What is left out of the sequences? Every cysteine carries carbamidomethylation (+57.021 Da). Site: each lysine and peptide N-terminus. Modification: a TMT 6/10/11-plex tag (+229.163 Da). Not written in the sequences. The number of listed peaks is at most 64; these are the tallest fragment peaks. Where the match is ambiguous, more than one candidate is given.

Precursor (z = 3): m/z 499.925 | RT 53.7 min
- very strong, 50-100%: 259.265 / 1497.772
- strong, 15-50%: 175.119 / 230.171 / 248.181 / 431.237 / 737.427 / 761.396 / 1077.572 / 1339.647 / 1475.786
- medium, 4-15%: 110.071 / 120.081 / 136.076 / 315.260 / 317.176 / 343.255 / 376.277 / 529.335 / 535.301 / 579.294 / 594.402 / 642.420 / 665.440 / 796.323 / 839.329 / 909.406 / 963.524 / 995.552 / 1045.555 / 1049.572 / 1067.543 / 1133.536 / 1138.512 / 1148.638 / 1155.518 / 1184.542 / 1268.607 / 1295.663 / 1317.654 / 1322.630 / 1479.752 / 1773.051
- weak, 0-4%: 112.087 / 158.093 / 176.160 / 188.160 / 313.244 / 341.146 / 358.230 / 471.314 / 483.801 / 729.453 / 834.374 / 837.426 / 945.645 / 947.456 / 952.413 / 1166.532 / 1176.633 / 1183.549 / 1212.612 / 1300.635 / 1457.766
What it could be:
1) LWLSSNDQQR, carrying a sodium ion in place of a proton (+21.982 Da) at an undetermined site (high, 90%)
Protein's organism: Bacillus subtilis
Interpreted peaks: y(1) +R 175.119, y(3) +QQ 431.237, y(9) 1155.518, b(1) +L 343.255, b(2) +W 529.335, b(3) +L 642.420, b(4) +S 729.453, b(7) +SND(+21.98) 1067.543, y(1)-NH3 158.093, y(7)-NH3 839.329, y(8)-NH3 952.413, a(1) 315.260, precursor 1497.772, R-NH3 immonium 112.087, cleaved tag 230.171

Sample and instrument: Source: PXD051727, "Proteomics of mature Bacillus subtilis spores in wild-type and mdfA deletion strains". organism=Bacillus subtilis PY79. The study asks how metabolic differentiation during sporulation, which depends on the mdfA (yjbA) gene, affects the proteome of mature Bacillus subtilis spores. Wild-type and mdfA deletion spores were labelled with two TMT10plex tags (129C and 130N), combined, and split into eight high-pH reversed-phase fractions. Experimental condition: strain: PY79; material: mature spores; extract: high pH reversed-phase peptide fraction; fraction: 6. Protein cleavage by trypsin. Instrument for these spectra: Orbitrap Fusion.